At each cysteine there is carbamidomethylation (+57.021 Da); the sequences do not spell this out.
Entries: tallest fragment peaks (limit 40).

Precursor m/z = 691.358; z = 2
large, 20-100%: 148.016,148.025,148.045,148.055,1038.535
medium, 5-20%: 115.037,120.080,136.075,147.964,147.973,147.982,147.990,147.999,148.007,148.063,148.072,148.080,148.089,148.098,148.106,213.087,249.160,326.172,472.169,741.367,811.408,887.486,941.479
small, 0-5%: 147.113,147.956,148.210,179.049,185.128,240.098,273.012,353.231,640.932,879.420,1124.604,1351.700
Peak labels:
| m/z | ion |
|---|---|
| 353.231 | y3 +PTK(+8) |
| 741.367 | y6 +WDS |
| 941.479 | y8 +SI |
| 1038.535 | y9 +P |
| 213.087 | b2-H2O |
| 326.172 | b3-H2O |
Match: ETLPSIWDSPTK(+8)
Confidence: favoured
Other candidates: none in contention
Measured neutral mass: 1380.701 Da

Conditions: Sampled organism(s): Homo sapiens. Sample conditions: strain: Jurkat T cells with heavy-labelled Raji B cells; material: PD-1-OST affinity-purified complexes from cell lysate; extract: Strep-Tactin affinity purification. Proteins were subjected to digestion with trypsin. The peptides were measured on Orbitrap Fusion Lumos. Multiply charged fragments may be listed at their singly charged m/z, since the data were charge-deconvoluted.